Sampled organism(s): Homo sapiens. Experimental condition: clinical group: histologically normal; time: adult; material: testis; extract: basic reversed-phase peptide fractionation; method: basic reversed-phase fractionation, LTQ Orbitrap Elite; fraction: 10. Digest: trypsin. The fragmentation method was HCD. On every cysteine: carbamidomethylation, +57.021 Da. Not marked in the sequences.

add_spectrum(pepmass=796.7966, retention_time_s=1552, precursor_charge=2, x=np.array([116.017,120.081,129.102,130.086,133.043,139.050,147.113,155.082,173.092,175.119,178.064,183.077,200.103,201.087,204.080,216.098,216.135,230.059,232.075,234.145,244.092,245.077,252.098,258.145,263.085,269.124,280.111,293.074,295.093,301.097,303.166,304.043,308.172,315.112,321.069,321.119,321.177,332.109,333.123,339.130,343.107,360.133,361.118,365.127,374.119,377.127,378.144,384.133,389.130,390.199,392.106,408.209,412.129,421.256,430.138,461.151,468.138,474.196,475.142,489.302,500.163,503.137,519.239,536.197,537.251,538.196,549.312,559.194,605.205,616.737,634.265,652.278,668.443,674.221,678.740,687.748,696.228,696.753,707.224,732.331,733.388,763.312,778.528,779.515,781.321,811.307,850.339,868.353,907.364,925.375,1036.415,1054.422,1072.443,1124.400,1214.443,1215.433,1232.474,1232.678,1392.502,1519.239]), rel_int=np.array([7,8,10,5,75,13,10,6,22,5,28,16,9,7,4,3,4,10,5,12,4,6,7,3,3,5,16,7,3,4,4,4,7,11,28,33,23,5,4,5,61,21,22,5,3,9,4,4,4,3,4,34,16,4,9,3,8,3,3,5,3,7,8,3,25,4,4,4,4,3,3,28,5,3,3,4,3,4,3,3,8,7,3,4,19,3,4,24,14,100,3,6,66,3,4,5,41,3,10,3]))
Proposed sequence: EACCFGSEDESSSK - very high
Modifications: only the fixed ones; Calculated monoisotopic mass: 1591.5767 Da; Error: +1.3 ppm; Protein's organism: Homo sapiens; Measured neutral mass: 1591.579 Da; Order not fixed by the main ion series: E1-A2
Interpreted peaks:
imm F	120.081
y1-H2O	129.102
y1-NH3	130.086
imm C(cam)	133.043
y1	147.113
a2	173.092
b2-H2O	183.077
b2	201.087
int. AC-CO	204.080
y2-H2O	216.135
int. AC	232.075
y2	234.145
int. ED	245.077
int. CC-CO	293.074
y3-H2O	303.166
int. CC	321.069
y3	321.177
int. SED	332.109
a3	333.123
b3-H2O	343.107
b3	361.118
int. CFG	365.127
int. EDE	374.119
int. GSED	389.130
y4-H2O	390.199
int. ACC	392.106
y4	408.209
int. SEDE	461.151
int. CCF	468.138
b4-H2O	503.137
y5-H2O	519.239
y5	537.251
y11^2	616.737
y6-H2O	634.265
y6	652.278
y12-H2O^2	687.748
y12^2	696.753
b6-H2O	707.224
y7-H2O	763.312
y7	781.321
y8-H2O	850.339
y8	868.353
y9-H2O	907.364
y9	925.375
y10-H2O	1054.422
y10	1072.443
y11	1232.474
y12	1392.502